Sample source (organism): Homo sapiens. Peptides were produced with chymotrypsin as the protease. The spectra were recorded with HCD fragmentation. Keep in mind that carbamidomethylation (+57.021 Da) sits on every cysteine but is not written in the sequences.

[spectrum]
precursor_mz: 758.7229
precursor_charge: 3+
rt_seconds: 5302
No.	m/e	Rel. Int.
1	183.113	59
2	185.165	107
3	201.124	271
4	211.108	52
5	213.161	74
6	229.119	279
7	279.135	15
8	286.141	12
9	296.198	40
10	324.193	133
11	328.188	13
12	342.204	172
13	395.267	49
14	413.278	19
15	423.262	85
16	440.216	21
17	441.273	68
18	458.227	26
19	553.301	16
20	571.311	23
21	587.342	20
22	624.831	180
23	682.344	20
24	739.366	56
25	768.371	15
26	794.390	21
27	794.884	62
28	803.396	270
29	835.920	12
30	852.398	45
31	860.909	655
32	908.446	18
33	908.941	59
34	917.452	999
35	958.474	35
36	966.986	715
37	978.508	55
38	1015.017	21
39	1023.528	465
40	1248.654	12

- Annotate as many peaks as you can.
  185.165 is int(VI-CO), 201.124 is a2, 211.108 is b2-H2O, 213.161 is int(VI), 229.119 is b2, 279.135 is y2, 324.193 is b3-H2O, 328.188 is int(VID), 342.204 is b3, 413.278 is a4, 423.262 is b4-H2O, 441.273 is b4, 624.831 is y10++, 682.344 is y11++, 739.366 is y12++, 768.371 is y6, 794.390 is y13-H2O++, 794.884 is y13-NH3++, 803.396 is y13++, 852.398 is y14-NH3++, 860.909 is y14++, 908.446 is y15-H2O++, 908.941 is y15-NH3++, 917.452 is y15++, 958.474 is y16-NH3++, 966.986 is y16++, 978.508 is y8, 1015.017 is y17-NH3++, 1023.528 is y17++, 1248.654 is y10

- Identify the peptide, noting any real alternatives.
  EVIVIDQNDNRPIFREGPY, near certain, 99%